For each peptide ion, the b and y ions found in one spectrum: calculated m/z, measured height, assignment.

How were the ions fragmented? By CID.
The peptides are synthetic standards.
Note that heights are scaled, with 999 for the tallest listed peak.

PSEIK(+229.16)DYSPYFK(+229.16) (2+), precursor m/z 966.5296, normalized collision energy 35
314.135 10 b(3)
376.276 210 y(1)
517.281 20 y(6)^2
523.344 60 y(2)
531.787 20 b(7)^2
574.795 140 y(7)^2
575.303 80 b(8)^2
623.829 20 b(9)^2
686.407 50 y(3)
705.361 40 b(10)^2
753.424 50 y(8)^2
778.895 80 b(11)^2
783.460 140 y(4)
784.477 80 b(5)
870.492 230 y(5)
874.487 150 y(10)^2
899.504 170 b(6)
918.003 999 y(11)^2
1033.556 50 y(6)
1062.567 40 b(7)
1148.583 100 y(7)
1149.599 80 b(8)
1246.652 20 b(9)
1409.715 40 b(10)
1556.783 80 b(11)

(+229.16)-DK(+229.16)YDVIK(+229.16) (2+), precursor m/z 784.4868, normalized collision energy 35
345.197 40 b(1)
376.276 210 y(1)
489.360 70 y(2)
490.776 130 b(4)^2
540.310 30 b(5)^2
588.428 410 y(3)
596.853 30 b(6)^2
612.392 999 y(6)^2
702.455 80 b(2)
703.455 70 y(4)
865.518 20 b(3)
866.518 60 y(5)
980.545 420 b(4)
1079.614 60 b(5)
1192.698 150 b(6)
1223.776 40 y(6)

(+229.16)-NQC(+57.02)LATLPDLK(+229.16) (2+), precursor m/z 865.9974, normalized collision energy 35
344.213 70 b(1)
376.276 150 y(1)
472.272 70 b(2)
489.360 999 y(2)
604.387 90 y(3)
632.302 170 b(3)
701.440 919 y(4)
745.386 230 b(4)
814.524 200 y(5)
816.424 360 b(5)
915.571 210 y(6)
917.471 410 b(6)
986.608 270 y(7)
1030.555 480 b(7)
1099.692 90 y(8)
1242.635 609 b(9)
1259.723 80 y(9)
1355.719 50 b(10)
1387.782 30 y(10)

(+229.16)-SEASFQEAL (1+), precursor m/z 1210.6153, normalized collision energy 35
446.245 140 b(2)
517.282 100 b(3)
604.314 170 b(4)
751.382 200 b(5)
879.441 480 b(6)
894.420 80 y(8)
1008.484 989 b(7)
1079.521 999 b(8)

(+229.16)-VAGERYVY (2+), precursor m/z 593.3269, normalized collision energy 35
182.081 20 y(1)
281.150 60 y(2)
329.239 310 b(1)
371.724 739 b(5)^2
393.693 20 y(6)^2
400.276 180 b(2)
444.213 160 y(3)
453.256 490 b(6)^2
457.297 70 b(3)
502.790 999 b(7)^2
586.340 310 b(4)
600.314 250 y(4)
729.357 30 y(5)
742.441 50 b(5)
786.378 190 y(6)
857.415 619 y(7)
905.504 30 b(6)
1004.573 40 b(7)

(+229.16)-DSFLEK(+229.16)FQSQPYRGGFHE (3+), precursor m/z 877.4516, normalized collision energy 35
285.119 32 y(2)
345.197 143 b(1)
432.229 48 b(2)
546.231 48 y(5)
579.298 79 b(3)
589.273 16 y(10)^2
589.845 95 b(6)^2
653.302 32 y(11)^2
663.379 159 b(7)^2
692.382 63 b(4)
702.332 127 y(6)
726.836 16 y(12)^2
727.408 349 b(8)^2
770.924 254 b(9)^2
821.424 333 b(5)
834.953 999 b(10)^2
905.465 270 y(13)^2
962.448 333 y(8)
965.012 95 b(12)^2
969.987 143 y(14)^2
1026.529 95 y(15)^2
1043.062 111 b(13)^2
1071.573 48 b(14)^2
1090.506 63 y(9)
1100.063 143 y(16)^2
1143.579 412 y(17)^2
1173.618 254 b(16)^2
1177.538 159 y(10)
1178.682 111 b(6)
1242.147 63 b(17)^2
1305.597 79 y(11)
1452.666 48 y(12)
1453.809 48 b(8)

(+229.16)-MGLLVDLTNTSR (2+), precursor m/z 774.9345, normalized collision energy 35
262.151 10 y(2)
361.211 80 b(1)
363.199 10 y(3)
418.232 120 b(2)
477.242 20 y(4)
531.316 230 b(3)
578.289 40 y(5)
644.400 300 b(4)
691.373 999 y(6)
743.469 240 b(5)
806.400 160 y(7)
858.496 949 b(6)
905.469 180 y(8)
971.580 80 b(7)
1018.553 180 y(9)
1072.627 70 b(8)
1131.637 50 y(10)
1186.670 40 b(9)
1188.658 230 y(11)
1287.718 20 b(10)
1374.750 30 b(11)